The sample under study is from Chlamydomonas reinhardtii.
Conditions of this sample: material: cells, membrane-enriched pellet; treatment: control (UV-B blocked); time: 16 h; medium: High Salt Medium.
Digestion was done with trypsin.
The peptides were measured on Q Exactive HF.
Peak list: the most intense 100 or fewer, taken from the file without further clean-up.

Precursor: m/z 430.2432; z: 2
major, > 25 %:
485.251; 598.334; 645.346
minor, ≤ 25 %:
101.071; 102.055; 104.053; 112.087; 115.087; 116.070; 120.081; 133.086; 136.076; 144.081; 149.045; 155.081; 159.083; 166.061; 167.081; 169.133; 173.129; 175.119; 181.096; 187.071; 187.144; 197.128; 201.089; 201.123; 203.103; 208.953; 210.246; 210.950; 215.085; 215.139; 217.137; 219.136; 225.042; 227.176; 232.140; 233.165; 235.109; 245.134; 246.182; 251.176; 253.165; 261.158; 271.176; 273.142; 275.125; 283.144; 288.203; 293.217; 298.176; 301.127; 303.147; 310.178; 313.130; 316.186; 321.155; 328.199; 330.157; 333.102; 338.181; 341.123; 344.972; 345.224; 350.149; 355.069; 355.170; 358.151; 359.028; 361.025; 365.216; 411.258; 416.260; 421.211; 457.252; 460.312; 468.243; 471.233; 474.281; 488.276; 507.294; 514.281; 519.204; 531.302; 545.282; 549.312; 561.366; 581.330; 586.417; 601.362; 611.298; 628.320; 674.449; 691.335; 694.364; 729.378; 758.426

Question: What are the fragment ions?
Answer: 112.087 (imm(R-NH3)), 175.119 (y1), 187.144 (a2), 197.128 (b2-H2O), 215.139 (b2), 271.176 (y2-NH3), 288.203 (y2), 358.151 (NGW internal), 457.252 (y3-NH3), 471.233 (INGW internal), 474.281 (y3), 514.281 (y4-NH3), 531.302 (y4), 628.320 (y5-NH3), 645.346 (y5), 758.426 (y6)

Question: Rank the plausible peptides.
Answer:
  TINGWLR - confident

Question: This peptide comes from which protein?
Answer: Photosystem I P700 chlorophyll a apoprotein A1 (psaA, P12154), residues 641 to 647.

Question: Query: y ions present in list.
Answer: y1, y2, y3, y4, y5 and y6.

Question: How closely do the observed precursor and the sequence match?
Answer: The m/z calculates to 430.2429, so the error is +0.8 ppm.

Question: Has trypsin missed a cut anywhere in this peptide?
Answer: Zero missed sites.